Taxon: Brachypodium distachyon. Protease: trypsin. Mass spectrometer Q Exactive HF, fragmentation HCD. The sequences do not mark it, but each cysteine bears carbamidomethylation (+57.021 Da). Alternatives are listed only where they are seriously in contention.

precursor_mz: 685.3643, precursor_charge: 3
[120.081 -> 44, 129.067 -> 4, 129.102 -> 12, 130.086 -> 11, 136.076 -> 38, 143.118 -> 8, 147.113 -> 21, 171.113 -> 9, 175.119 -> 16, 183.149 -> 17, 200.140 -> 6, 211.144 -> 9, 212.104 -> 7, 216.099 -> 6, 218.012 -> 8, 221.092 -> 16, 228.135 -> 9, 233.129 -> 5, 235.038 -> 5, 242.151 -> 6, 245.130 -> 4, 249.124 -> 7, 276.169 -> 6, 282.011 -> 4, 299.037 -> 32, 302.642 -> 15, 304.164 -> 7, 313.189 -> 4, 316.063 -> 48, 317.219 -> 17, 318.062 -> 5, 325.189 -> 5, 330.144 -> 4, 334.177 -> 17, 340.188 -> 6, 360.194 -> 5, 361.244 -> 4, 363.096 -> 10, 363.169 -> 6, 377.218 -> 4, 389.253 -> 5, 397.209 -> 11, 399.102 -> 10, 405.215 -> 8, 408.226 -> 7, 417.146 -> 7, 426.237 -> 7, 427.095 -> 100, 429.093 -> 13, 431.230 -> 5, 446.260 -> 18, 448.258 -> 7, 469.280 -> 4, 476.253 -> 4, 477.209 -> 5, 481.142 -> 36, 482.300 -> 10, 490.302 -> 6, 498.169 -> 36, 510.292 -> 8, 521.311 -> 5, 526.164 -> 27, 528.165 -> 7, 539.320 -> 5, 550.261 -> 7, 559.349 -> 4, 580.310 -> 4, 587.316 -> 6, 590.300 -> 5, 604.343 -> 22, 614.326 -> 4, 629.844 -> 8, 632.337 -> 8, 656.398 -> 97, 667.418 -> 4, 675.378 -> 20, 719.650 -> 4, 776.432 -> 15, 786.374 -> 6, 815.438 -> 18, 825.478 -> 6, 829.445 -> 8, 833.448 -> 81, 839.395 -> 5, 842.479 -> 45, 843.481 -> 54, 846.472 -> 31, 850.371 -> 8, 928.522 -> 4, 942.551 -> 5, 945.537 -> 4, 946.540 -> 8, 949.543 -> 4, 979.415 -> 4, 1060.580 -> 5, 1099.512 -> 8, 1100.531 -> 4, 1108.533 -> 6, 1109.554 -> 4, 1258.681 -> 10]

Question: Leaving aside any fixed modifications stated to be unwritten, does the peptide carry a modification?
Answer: Modifications to report: none.

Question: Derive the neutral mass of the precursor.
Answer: By the relation M = (m/z − 1.00728) × 3, M is 2053.071 Da.

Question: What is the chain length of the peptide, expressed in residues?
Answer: 20 residues.

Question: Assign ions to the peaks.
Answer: 175.119 (y1) | 276.169 (y2) | 389.253 (y3) | 490.302 (y4) | 604.343 (y5) | 675.378 (y6) | 776.432 (y7) | 833.448 (y8) | 946.540 (y9) | 1060.580 (y10) | 221.092 (b2) | 334.177 (b3) | 405.215 (b4) | 476.253 (b5) | 632.337 (b7) | 1108.533 (b11) | 587.316 (y5-NH3) | 815.438 (y8-H2O) | 408.226 (y8-H2O²⁺) | 928.522 (y9-H2O) | 614.326 (b7-H2O) | 377.218 (a4) | 448.258 (a5) | 228.135 (internal AGV) | 242.151 (internal GLA) | 304.164 (internal GVF) | 313.189 (internal GLAA) | 330.144 (internal TNN) | 363.169 (internal FTN) | 477.209 (internal FTNN) | 120.081 (immonium F) | 136.076 (immonium Y)

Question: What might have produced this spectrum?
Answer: YGLAAGVFTNNLGTANTLTR [secure]

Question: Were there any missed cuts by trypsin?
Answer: None were missed.

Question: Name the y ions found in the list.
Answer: y1, y2, y3, y4, y5, y6, y7, y8, y9 and y10.